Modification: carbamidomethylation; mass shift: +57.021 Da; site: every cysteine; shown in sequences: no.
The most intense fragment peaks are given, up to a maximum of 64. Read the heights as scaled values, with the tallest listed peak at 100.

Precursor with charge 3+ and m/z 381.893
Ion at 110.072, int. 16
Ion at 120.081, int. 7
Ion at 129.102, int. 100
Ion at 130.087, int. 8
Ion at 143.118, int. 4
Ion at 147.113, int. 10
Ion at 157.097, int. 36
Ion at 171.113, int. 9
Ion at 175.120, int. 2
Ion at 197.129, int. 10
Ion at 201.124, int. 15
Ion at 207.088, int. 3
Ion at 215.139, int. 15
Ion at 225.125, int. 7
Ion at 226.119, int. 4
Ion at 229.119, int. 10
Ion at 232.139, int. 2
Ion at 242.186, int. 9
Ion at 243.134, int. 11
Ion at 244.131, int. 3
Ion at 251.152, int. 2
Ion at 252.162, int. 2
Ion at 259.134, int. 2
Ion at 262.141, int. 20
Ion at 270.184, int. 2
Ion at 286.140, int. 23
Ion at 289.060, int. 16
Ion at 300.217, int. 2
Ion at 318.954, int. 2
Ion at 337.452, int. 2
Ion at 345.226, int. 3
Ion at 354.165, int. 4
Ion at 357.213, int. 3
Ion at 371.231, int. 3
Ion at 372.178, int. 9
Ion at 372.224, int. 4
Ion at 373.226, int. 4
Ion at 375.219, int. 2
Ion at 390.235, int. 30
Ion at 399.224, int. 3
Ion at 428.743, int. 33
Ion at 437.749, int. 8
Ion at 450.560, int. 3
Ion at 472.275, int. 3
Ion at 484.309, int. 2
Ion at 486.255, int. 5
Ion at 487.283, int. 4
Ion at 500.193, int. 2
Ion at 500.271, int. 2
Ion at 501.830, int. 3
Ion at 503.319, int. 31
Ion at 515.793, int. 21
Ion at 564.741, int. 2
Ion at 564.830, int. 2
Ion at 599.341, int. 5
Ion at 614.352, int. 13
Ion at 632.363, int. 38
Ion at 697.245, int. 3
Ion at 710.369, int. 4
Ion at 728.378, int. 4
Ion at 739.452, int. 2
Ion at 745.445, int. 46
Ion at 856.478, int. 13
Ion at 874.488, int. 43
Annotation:
129.102,y1-H2O
130.087,y1-NH3
143.118,a2
147.113,y1
157.097,int. GV
171.113,b2
201.124,int. VE-CO
215.139,int. EL-CO
225.125,int. EL-H2O
229.119,int. VE
242.186,a3
243.134,int. EL
244.131,y2-H2O
252.162,y4²⁺
262.141,y2
270.184,b3
286.140,int. GVE
354.165,int. ELE-H2O
357.213,int. IKD
371.231,a4
372.178,int. ELE
372.224,y3-H2O
373.226,y6²⁺
390.235,y3
399.224,b4
428.743,y7-H2O²⁺
437.749,y7²⁺
486.255,int. EIKD
487.283,y8²⁺
503.319,y4
515.793,y9²⁺
614.352,y5-H2O
632.363,y5
745.445,y6
856.478,y7-H2O
874.488,y7
Proposed peptides:
1) LGVELEIKDK [99%]
Modifications: none | Molecular formula: C51H90N12O17 | Calculated monoisotopic mass: 1142.6547 Da | Bond coverage: 9 of 9 | Measured neutral mass: 1142.657 Da

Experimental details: The specimen is from Homo sapiens. Acquired with HCD fragmentation.